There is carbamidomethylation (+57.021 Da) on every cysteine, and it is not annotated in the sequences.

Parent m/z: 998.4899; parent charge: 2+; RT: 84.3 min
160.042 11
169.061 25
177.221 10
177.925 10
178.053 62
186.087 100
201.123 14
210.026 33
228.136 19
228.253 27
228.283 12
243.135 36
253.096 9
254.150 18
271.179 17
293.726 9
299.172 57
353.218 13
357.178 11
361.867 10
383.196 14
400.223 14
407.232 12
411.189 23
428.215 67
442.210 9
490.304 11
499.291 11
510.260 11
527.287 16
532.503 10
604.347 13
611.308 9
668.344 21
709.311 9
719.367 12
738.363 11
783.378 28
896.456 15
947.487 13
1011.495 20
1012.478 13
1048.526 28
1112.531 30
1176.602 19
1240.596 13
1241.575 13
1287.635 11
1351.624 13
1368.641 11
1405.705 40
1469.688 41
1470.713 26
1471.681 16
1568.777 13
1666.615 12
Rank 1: ANLEVTQQTDIDNFM[+15.9949]LK
Confidence: firm
Formula: C85H138N22O31S | Theoretical neutral mass: 1994.9619 Da | Mass error: +1.7 ppm | Matched intensity: 64% | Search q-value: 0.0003 | Neutral mass: 1994.965 Da | Residues the ladder does not order: A1-N2, N13-F14, M15-K17
Fragment ions: 186.087 (b2), 428.215 (b4), 299.172 (b3), 1469.688 (y12), 1405.705 (y12-CH4SO), 243.135 (internal-LE), 1112.531 (y9), 1048.526 (y9-CH4SO), 783.378 (y6), 169.061 (b2-NH3), 411.189 (b4-NH3), 668.344 (y5), 1011.495 (y8), 228.136 (internal-NL), 271.179 (a3), 527.287 (b5), 896.456 (y7), 201.123 (internal-VT), 1568.777 (y13), 947.487 (y8-CH4SO), 1351.624 (y11-NH3), 1240.596 (y10), 604.347 (y5-CH4SO), 407.232 (y3), 510.260 (b5-NH3), 1368.641 (y11), 499.291 (a5), 490.304 (y4-CH4SO), 357.178 (internal-NLE), 611.308 (b6-NH3)

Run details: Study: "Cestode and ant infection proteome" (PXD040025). The sample was sourced from Temnothorax nylanderi. Haemolymph in ammonium bicarbonate, reduced (DTT), alkylated (iodoacetamide), LysC/trypsin digested, C18 StageTip; nanoLC 50 cm C18, 90 min gradient, Orbitrap Exploris 480 Top20 DDA with HCD. For digestion, trypsin was used. Fragmentation: HCD.